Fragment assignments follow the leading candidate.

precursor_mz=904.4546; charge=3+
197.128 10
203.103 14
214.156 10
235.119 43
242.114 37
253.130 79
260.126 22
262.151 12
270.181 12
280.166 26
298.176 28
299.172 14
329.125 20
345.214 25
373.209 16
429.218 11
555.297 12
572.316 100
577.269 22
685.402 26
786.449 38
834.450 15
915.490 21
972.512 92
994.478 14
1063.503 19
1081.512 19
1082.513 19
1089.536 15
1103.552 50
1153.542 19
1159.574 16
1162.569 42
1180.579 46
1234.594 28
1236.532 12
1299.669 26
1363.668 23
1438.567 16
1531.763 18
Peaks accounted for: 262.15 = y2 +SR, 572.32 = y5 +PNV, 685.40 = y6 +L, 786.45 = y7 +T, 915.49 = y8 +E, 972.51 = y9 +G, 1103.55 = y10 +M, 1234.59 = y11 +M, 1531.76 = y14 +PSL, 299.17 = b3 +GLQ, 834.45 = b8, 994.48 = b9 +C[+57.0215], 1081.51 = b10 +S, 1180.58 = b11 +V, 1063.50 = b10-H2O, 1162.57 = b11-H2O, 197.13 = VP internal, 280.17 = PSL-H2O internal, 298.18 = PSL internal, 429.22 = PSLM internal, 1082.51 = b10 13C
Interpretation: GLQVVEHAC[+57.0215]SVPSLMMGETLPNVSR
Certainty: 99%
PTMs: carbamidomethylation on C9
Error: +6.6 ppm
Explained intensity: 60%
Source protein: Probable methylmalonate-semialdehyde/malonate-semialdehyde dehydrogenase [acylating], mitochondrial (alh-8, P52713)
Residues: 131-155
Measured neutral mass: 2710.342 Da
Order taken from the database: G1-Q3, V4-A8, P12-L14, P21-V23, S24-R25

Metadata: The study covers Caenorhabditis elegans and Homo sapiens. The protease here was trypsin. These are HCD spectra acquired on Q Exactive HF.